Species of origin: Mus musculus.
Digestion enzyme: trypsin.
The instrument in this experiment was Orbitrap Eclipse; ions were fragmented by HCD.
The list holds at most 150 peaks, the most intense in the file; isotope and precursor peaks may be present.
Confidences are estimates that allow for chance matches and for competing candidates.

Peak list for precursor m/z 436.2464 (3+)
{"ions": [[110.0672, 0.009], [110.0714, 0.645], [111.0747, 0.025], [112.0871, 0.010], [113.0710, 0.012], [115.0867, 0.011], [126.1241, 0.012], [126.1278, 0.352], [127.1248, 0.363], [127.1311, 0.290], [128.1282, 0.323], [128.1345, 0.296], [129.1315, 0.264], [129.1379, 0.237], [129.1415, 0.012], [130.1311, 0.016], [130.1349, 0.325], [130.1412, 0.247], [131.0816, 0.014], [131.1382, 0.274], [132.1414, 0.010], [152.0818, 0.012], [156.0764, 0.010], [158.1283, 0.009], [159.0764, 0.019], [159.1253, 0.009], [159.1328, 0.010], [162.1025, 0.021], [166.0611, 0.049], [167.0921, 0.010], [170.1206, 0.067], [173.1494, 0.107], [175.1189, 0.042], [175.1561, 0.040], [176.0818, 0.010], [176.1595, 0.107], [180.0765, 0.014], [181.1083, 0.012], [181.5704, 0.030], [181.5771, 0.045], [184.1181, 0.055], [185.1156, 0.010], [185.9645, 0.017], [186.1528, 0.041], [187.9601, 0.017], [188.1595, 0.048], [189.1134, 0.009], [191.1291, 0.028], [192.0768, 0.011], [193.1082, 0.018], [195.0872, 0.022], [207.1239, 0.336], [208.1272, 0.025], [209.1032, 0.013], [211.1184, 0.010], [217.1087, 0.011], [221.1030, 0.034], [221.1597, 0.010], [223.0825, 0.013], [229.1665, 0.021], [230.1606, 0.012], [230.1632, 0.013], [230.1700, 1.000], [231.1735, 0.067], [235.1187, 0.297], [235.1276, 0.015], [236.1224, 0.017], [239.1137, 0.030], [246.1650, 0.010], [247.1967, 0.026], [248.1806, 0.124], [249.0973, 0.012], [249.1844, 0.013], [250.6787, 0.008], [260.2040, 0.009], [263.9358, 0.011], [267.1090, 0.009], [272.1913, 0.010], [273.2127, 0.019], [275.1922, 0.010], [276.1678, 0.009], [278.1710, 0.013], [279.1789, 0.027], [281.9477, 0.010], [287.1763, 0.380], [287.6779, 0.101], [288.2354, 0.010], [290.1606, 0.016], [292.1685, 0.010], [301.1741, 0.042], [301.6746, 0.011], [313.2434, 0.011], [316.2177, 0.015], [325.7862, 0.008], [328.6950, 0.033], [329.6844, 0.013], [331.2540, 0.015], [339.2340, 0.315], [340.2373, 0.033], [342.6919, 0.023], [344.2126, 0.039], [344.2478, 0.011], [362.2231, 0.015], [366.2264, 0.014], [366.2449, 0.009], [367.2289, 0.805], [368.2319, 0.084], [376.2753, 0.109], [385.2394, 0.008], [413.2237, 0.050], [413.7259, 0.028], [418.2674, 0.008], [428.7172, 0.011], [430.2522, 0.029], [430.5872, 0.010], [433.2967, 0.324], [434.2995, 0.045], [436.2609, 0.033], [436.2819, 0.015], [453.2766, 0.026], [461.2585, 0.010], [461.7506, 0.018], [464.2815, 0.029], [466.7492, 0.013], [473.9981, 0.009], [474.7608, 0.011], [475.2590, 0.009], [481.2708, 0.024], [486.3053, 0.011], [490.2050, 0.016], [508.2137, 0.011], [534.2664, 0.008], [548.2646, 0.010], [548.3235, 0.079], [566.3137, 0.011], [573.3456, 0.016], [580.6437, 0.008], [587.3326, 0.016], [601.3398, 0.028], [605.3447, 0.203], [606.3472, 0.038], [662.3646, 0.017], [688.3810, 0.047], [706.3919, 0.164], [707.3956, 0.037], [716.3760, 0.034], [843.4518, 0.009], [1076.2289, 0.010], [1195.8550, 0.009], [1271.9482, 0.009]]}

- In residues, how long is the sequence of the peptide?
  It has 8 residues.

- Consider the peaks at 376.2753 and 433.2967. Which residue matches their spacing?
  A gap of 57.0214 fits glycine (G), residue mass 57.0215.

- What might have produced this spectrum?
  (tmt)-HPHTGDGK(tmt), probability 99%

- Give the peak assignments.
  230.1700 tag ion, 367.2289 b1, 110.0714 imm(H), 127.1248 reporter ion, 126.1278 reporter ion, 207.1239 int. PH-28, 130.1349 reporter ion, 433.2967 y2, 128.1282 reporter ion, 339.2340 a1, 235.1187 int. PH, 128.1345 reporter ion, 127.1311 reporter ion, 131.1382 reporter ion, 129.1315 reporter ion, 130.1412 reporter ion, 129.1379 reporter ion, 605.3447 y4, 706.3919 y5, 376.2753 y1, 368.2319 b1 13C, 548.3235 y3, 231.1735 tag ion 13C, 184.1181 b1^2, 413.2237 y6-18^2, 688.3810 y5-18, 434.2995 y2 13C, 301.1741 b3^2, 606.3472 y4 13C, 707.3956 y5 13C, 221.1030 int. HT-18, 340.2373 a1 13C, 239.1137 int. HT, 464.2815 b2, 601.3398 b3, 413.7259 y6-18^2 13C, 208.1272 int. PH-28 13C, 111.0747 imm(H) 13C, 342.6919 b4-18^2, 159.0764 int. TG, 461.7506 y7-18^2, 236.1224 int. PH 13C, 130.1311 reporter ion, 587.3326 y4-18, 573.3456 a3, 131.0816 int. TG-28, 126.1241 reporter ion, 129.1415 reporter ion, 428.7172 b6-18^2, 301.6746 b3^2 13C, 508.2137 int. PHTGD, 132.1414 reporter ion 13C, 292.1685 b3-18^2, 211.1184 int. HT-28, 843.4518 y6

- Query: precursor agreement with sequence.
  Calc. m/z 436.2471, error -1.6 ppm.